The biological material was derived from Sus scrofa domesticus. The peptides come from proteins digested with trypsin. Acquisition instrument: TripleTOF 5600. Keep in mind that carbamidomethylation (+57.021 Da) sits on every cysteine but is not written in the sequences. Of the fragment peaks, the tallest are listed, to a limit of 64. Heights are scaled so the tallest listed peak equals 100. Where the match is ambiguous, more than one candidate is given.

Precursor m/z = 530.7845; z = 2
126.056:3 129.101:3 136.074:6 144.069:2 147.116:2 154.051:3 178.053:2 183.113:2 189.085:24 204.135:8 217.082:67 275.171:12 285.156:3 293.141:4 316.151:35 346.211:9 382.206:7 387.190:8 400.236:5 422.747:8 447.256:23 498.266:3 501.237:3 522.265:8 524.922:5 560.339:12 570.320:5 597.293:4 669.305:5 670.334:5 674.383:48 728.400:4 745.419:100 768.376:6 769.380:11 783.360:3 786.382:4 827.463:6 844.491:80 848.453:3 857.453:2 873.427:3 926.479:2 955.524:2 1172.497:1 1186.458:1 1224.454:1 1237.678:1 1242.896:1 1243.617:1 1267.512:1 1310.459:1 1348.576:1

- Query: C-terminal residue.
  K, that is, lysine.

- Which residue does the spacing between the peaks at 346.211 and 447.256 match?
  A difference of 101.045 is observed; it matches threonine (T), residue mass 101.048.

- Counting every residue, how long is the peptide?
  The peptide has 11 residues.

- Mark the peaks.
  129.101 → y1-H2O
189.085 → a2
204.135 → y2
217.082 → b2
275.171 → y3
285.156 → internal VAN
316.151 → b3
346.211 → y4
387.190 → b4
422.747 → y9²⁺
447.256 → y5
501.237 → b5
522.265 → prec-NH3²⁺
560.339 → y6
597.293 → b6-NH3
674.383 → y7
728.400 → y8-NH3
745.419 → y8
769.380 → b8-NH3
827.463 → y9-NH3
844.491 → y9
955.524 → y10-H2O

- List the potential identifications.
  SEVANLTAAGK (confidence 99%)

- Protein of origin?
  ATP synthase subunit gamma (ATP5C1, A0A0B8RW24), residues 116 to 126.

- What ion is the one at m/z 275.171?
  m/z 275.171 is labelled y3, which refers to the last 3 residues (AGK), charge 1+.

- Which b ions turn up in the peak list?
  b2, b3, b4 and b5.

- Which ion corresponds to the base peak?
  Ion: y8. m/z: 745.419. Corresponds to the last 8 residues (ANLTAAGK), charge 1+.